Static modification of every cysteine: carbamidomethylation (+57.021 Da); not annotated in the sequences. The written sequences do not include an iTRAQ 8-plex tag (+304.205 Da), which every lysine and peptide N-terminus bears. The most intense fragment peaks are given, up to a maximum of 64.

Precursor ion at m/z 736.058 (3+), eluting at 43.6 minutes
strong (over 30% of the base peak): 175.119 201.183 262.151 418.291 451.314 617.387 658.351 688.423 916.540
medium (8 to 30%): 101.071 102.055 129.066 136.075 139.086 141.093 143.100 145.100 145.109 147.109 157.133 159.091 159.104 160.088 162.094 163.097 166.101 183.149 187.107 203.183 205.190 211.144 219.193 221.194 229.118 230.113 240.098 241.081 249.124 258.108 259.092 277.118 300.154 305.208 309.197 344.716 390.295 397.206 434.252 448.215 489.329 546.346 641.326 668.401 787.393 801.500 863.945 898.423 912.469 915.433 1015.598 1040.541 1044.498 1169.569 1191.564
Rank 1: IAGAALDVFEQEPLGESR (0.99)
Mods: only the fixed ones; Monoisotopic mass: 2205.1584 Da; Intensity explained: 61%; Bonds covered: 14 of 17; Protein's organism: Microcystis aeruginosa
Fragment matches:
ion	m/z
b_7	916.540
y_6	658.351
b_5	688.423
b_4	617.387
y_2	262.151
y_1	175.119
b_1	418.291
y_4	448.215
y_10	1191.564
b_8	1015.598
internal-EQ-18	240.098
b_3	546.346
internal-PL-28	183.149
b_2	489.329
internal-FE	277.118
y_9	1044.498
y_7	787.393
internal-EQ	258.108
internal-ALD	300.154
internal-LD	229.118
internal-FE-28	249.124
y_6-17	641.326
y_8-17	898.423
internal-PL	211.144
b_6	801.500
a_1	390.295
Q immonium	101.071
internal-AG	129.066
E immonium	102.055
internal-EPLG	397.206
internal-EQ-28	230.113

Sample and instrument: Species sampled: Microcystis aeruginosa. Peptides were produced with trypsin as the protease. Peptides were fragmented with HCD and the spectra were recorded on Q Exactive HF.